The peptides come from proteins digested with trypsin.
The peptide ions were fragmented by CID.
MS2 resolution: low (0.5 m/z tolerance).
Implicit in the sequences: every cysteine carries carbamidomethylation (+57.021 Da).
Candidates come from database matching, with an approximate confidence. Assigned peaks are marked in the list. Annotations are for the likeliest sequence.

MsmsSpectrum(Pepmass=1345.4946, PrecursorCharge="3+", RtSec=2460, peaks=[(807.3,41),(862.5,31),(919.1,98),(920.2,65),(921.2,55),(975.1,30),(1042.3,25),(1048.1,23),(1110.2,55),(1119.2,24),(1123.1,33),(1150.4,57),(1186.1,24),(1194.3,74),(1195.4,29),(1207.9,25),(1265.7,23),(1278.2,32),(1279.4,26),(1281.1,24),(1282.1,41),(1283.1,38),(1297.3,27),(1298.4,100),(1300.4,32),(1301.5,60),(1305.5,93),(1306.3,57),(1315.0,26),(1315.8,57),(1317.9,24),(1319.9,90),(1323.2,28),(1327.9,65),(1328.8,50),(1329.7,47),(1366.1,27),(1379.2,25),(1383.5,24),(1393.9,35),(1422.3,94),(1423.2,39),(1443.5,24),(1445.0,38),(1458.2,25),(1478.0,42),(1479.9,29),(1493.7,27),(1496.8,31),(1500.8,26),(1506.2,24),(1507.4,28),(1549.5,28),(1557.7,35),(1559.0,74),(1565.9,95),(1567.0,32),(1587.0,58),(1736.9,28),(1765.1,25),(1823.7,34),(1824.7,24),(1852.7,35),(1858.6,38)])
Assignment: not identified